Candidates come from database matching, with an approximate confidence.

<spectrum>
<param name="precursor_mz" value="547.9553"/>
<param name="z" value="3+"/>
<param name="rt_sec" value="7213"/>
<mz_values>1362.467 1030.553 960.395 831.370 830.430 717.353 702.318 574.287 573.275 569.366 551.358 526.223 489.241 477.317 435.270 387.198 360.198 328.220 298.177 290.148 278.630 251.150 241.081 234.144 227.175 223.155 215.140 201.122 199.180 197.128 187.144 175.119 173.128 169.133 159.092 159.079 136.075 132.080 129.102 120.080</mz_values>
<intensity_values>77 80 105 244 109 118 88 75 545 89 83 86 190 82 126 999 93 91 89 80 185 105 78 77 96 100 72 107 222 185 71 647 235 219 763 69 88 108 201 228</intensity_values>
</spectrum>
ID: LLQTLIEEEWPDR, probability 99%
Molecular formula: C74H116N18O24; Monoisotopic mass: 1640.8410 Da; Cleavages seen: 9 of 12; Source protein: ATP-dependent RNA helicase RhlB (rhlB, Q8XAT4); Position in protein: 246-258; Taxon: Escherichia coli
Marked peaks: 175.12 y1, 290.15 y2, 387.20 y3, 573.28 y4, 702.32 y5, 831.37 y6, 960.40 y7, 227.18 b2, 569.37 b5, 278.63 y4-17^2+, 551.36 b5-18, 199.18 a2, 187.14 internal-TL-28, 197.13 internal-TL-18, 215.14 internal-TL, 328.22 internal-TLI, 159.09 immonium W

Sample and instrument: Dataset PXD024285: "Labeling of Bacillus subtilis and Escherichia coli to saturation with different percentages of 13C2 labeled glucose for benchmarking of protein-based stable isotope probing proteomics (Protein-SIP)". Species in the dataset: Escherichia coli and Bacillus subtilis subsp. subtilis 6051-HGW. Sample conditions: strain: K12; material: cells; medium: M9 minimal medium with glucose; treatment: glucose-2-13C labeling; dose: 0% 13C2 glucose (natural abundance). The protease used was trypsin. Instrument and fragmentation method: Q Exactive Plus, HCD.